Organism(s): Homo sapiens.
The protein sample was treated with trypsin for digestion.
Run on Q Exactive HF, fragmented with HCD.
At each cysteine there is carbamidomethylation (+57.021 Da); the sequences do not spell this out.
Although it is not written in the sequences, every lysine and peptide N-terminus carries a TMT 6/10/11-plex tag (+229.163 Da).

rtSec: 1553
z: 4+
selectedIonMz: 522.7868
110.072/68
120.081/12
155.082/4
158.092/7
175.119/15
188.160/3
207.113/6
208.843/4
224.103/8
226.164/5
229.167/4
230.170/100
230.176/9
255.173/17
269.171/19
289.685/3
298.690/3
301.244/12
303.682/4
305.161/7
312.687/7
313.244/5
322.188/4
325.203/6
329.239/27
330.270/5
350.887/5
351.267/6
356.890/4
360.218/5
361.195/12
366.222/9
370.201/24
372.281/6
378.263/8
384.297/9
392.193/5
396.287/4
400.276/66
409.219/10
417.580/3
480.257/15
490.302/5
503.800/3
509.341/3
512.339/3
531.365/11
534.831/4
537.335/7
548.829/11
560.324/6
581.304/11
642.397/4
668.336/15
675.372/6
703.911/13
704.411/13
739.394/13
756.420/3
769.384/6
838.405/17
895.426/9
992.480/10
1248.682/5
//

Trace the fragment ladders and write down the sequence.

The precursor at m/z 522.7868, charge 4+, has a neutral mass of 2087.118 Da.

y series from the C-terminal end, starting value H2O + H+ (19.018):
y1 175.119: +156.101 = R
y2 322.188: +147.069 = F
y3 409.219: +87.031 = S
y4 480.257: +71.038 = A
y5 581.304: +101.047 = T
y6 668.336: +87.032 = S
y7 769.384: +101.048 = T
y8 838.405: +69.021 = S(-18.01)
y9 895.426: +57.021 = G
y10 992.480: +97.054 = P
Subtracting the last y ion from MH+: 1095.65 = an unread stretch

For the b series, read from the N-terminus and start from a proton (1.007):
b1 329.239: +328.232 = V with the terminal +229.16
b2 400.276: +71.037 = A
b3 537.335: +137.059 = H
b5 739.394: +202.059 = possibly A + M, or D + S (order not shown)

Between the cleavages of b 739.394 and y 992.480, by the precursor mass: 357.26 = K(+229.16)

So far the sequence reads VAH<202.059>KPGS[-18.0106]TSTASFR, with masses in place of the unread parts.

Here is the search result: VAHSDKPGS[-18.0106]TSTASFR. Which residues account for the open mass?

SD weighs 202.059, for the gap of 202.059.
Calculated mass 2087.117 Da; observed 2087.118 Da.

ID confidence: 85%
Fragment ions: tag ion 230.170; imm(H) 110.072; b2 400.276; b1 329.239; b5++ 370.201; b3++ 269.171; y8 838.405; y1 175.119; y4 480.257; y6 668.336; b5 739.394; imm(F) 120.081; b5-H2O++ 361.195; a1 301.244; b6++ 548.829; y5 581.304; y3 409.219; y10 992.480; b6+++ 366.222; y9 895.426; internal-PGS[-18.0106] 224.103; y2-NH3 305.161; y1-NH3 158.092; b3 537.335; b4++ 312.687; a2 372.281; y11++ 675.372; y7 769.384; internal-SDK 560.324; y3-NH3 392.193; internal-PG 155.082; y2 322.188; b4-H2O++ 303.682; a3 509.341; internal-KPG 512.339; b8+++ 417.580